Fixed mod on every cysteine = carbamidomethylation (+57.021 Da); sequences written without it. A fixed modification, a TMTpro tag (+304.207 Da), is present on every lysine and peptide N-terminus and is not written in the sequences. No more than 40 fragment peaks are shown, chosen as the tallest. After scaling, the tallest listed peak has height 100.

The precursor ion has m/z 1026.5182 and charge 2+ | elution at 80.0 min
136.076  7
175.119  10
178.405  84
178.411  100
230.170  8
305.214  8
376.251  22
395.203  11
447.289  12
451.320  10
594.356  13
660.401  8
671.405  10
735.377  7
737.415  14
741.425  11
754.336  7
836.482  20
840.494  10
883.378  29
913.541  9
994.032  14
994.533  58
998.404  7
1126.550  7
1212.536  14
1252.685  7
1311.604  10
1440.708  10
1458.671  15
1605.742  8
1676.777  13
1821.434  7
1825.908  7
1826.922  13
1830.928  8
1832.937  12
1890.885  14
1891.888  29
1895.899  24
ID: AAFFVTLDETEEGYR
P(correct): 99%
Modifications: only the fixed ones
Formula: C87[13C]7H139N19[15N]2O30
Theoretical neutral mass: 2051.0172 Da
Precursor mass error: +2.3 ppm
Share of listed intensity explained: 30%
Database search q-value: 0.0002
Order not fixed by the main ion series: T6-L7, T10-E12, G13-Y14
Marked peaks: y7 (883.378), b1 (376.251), y12 (1458.671), y10 (1212.536), y14 (1676.777), b3 (594.356), b2 (447.289), y3 (395.203), b4 (741.425), y1 (175.119), b5 (840.494), y11 (1311.604), y13 (1605.742), intact tag (305.214), Y immonium (136.076), y8 (998.404), y6 (754.336)

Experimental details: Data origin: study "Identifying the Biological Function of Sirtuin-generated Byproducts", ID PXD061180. Organism of origin: Homo sapiens. Sample conditions: strain: HCT116; material: cell lysate; extract: soluble fraction after 48-58 °C heat gradient; multiplexed treatments: water control, O-acetyl-ADP-ribose, ADP-ribose, nicotinamide, NAD, AMP (1 mM each). Proteolysis: trypsin. Instrument used: Orbitrap Fusion Lumos. Fragmentation used: HCD.